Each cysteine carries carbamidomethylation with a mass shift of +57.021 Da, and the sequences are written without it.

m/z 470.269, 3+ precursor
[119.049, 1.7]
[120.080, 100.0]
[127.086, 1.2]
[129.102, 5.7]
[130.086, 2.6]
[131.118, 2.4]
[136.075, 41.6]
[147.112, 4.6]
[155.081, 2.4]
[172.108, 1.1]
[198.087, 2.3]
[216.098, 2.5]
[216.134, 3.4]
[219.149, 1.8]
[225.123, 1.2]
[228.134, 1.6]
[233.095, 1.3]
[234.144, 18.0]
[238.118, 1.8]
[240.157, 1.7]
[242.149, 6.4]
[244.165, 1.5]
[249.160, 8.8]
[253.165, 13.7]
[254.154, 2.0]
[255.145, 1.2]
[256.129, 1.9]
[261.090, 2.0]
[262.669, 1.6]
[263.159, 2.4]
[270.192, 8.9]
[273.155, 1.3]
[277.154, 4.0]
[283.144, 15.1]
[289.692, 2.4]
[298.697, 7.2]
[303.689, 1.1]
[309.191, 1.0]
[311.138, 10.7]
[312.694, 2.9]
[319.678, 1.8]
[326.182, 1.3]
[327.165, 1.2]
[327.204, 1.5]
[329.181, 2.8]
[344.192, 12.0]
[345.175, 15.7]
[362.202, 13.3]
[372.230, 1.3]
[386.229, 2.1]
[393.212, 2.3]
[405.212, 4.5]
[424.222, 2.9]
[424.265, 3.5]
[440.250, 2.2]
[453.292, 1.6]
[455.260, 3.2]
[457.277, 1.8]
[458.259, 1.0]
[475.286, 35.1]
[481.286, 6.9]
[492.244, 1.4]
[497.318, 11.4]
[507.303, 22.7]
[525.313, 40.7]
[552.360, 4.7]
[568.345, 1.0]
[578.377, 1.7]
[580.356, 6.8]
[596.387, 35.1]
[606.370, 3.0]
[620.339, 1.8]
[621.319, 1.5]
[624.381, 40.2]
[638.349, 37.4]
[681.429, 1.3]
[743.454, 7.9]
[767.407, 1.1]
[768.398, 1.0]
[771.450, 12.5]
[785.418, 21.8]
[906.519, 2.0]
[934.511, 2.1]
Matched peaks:
147.112	y1 +K
234.144	y2 +S
362.202	y3 +Q
475.286	y4 +L
638.349	y5 +Y
319.678	y5++
785.418	y6 +F
393.212	y6++
270.192	b2 +LR
424.265	b4 +PG
525.313	b5 +T
263.159	b5++
624.381	b6 +V
312.694	b6++
771.450	b7 +F
386.229	b7++
934.511	b8 +Y
129.102	y1-H2O
130.086	y1-NH3
216.134	y2-H2O
344.192	y3-H2O
345.175	y3-NH3
457.277	y4-H2O
458.259	y4-NH3
620.339	y5-H2O
621.319	y5-NH3
767.407	y6-H2O
768.398	y6-NH3
253.165	b2-NH3
127.086	b2-NH3++
507.303	b5-H2O
254.154	b5-H2O++
606.370	b6-H2O
303.689	b6-H2O++
497.318	a5
596.387	a6
743.454	a7
906.519	a8
155.081	PG internal
198.087	QS-H2O internal
216.098	QS internal
238.118	PGT-H2O internal
242.149	LQ internal
249.160	YL-CO internal
256.129	PGT internal
277.154	YL internal
283.144	FY-CO internal
311.138	FY internal
329.181	LQS internal
405.212	YLQ internal
424.222	FYL internal
492.244	YLQS internal
120.080	Imm-F
136.075	Imm-Y
Assignment: LRPGTVFYLQSK
Confidence: near certain, 99%
Mods: none
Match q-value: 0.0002
Neutral mass: 1407.785 Da
Order taken from the database: L1-R2, P3-G4

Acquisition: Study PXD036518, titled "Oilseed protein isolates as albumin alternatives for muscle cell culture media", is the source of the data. Sample details: organism: Brassica napus; material: rapeseed protein isolate; extract: alkaline extraction, acid precipitation, soluble at pH 7.2, ultrafiltration 3 kDa. Digestion protease: trypsin. Fragment spectra were generated by HCD and measured on Orbitrap Exploris 480.